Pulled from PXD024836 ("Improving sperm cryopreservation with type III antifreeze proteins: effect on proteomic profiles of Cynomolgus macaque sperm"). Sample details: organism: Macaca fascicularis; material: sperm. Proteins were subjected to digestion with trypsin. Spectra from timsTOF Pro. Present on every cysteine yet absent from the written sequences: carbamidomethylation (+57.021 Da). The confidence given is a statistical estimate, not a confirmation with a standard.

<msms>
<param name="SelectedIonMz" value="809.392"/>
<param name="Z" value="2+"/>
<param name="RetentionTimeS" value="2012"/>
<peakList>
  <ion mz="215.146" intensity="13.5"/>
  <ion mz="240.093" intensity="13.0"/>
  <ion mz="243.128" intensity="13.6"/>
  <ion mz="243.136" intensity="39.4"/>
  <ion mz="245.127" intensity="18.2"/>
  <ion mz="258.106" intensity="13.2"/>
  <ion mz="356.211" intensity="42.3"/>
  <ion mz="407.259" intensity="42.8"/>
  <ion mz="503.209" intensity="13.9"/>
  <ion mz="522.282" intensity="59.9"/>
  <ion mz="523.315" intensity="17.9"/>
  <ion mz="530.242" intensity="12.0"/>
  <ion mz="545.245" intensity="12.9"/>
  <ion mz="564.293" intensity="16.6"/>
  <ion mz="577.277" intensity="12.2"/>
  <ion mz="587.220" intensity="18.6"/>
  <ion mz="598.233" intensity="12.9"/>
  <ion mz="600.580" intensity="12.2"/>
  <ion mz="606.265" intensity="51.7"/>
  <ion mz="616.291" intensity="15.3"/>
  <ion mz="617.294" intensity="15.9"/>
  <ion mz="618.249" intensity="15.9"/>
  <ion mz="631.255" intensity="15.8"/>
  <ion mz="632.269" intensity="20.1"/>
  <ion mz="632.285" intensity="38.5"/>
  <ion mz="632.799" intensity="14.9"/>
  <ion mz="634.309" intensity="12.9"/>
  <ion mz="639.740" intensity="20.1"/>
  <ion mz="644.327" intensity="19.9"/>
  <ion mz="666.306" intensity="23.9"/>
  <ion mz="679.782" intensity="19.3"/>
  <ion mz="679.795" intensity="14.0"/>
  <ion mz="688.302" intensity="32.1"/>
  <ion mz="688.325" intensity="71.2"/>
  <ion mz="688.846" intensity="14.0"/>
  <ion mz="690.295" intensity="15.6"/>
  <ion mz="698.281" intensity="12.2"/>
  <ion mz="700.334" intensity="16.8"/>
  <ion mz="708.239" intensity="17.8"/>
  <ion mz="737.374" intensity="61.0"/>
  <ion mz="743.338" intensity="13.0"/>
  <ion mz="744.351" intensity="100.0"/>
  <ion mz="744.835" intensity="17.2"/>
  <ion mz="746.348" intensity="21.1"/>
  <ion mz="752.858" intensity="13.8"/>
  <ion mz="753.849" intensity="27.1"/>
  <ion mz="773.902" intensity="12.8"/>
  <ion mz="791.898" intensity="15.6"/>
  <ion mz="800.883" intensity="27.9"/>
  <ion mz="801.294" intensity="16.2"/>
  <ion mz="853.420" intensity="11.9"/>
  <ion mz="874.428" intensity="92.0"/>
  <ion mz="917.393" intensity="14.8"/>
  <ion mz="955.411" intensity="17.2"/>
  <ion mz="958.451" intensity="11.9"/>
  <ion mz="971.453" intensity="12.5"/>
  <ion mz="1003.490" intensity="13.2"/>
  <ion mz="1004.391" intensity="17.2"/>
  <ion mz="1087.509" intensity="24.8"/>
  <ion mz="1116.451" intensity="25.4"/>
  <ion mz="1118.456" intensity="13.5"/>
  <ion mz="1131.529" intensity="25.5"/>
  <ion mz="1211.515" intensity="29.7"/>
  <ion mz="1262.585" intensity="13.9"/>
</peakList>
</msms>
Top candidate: LELMEQHSQDFIK
Conf.: secure, 99%
Calculated mass: 1616.7868 Da | Cleavages seen: 10 of 12
Assignments: 407.259 [y3], 522.282 [y4], 737.374 [y6], 874.428 [y7], 1131.529 [y9], 1262.585 [y10], 688.325 [y11^2+], 752.858 [y12^2+], 243.136 [b2], 356.211 [b3], 616.291 [b5], 744.351 [b6], 1211.515 [b10], 606.265 [b10^2+], 679.795 [b11^2+], 800.883 [precursor-NH3^2+], 240.093 [int. EQ-H2O], 243.128 [int. EL], 245.127 [int. LM], 258.106 [int. EQ], 503.209 [int. ELME]